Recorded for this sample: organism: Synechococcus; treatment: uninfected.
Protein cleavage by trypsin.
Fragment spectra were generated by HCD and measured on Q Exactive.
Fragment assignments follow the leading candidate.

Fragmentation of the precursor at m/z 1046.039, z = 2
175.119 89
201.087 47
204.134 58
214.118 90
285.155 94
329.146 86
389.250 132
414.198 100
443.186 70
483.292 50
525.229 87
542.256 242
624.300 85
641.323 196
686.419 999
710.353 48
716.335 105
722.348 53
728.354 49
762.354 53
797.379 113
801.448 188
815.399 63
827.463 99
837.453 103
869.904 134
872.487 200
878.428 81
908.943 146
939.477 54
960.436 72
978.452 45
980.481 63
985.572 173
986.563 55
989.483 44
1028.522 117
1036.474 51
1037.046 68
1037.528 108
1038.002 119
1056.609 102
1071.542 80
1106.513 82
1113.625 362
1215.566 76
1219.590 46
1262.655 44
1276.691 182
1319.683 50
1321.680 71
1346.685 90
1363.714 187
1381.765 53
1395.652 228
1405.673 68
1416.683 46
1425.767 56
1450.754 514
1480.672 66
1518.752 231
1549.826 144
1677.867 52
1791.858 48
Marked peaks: {"int AE": 201.087, "y2": 204.134, "b2": 214.118, "b3": 285.155, "int AEQ": 329.146, "y3": 389.250, "b4": 414.198, "int NAEQ": 443.186, "int PSLK(cam)": 483.292, "b5-NH3": 525.229, "b5": 542.256, "b6-NH3": 624.300, "b6": 641.323, "y6": 686.419, "b7-H2O": 710.353, "b7": 728.354, "b8-H2O": 797.379, "y7": 801.448, "b8": 815.399, "y8": 872.487, "y18(2+)": 939.477, "b9-H2O": 960.436, "b9": 978.452, "y9": 985.572, "prec-H2O(2+)": 1037.046, "prec-NH3(2+)": 1037.528, "y10": 1056.609, "b11": 1106.513, "y11": 1113.625, "b12": 1219.590, "y12": 1276.691, "y13-NH3": 1346.685, "y13": 1363.714, "b14": 1405.673, "y14": 1450.754, "y15": 1549.826, "y16": 1677.867}
Sequence: VNAEQVSSYGALADPSLK(cam)GK
P(correct): 70%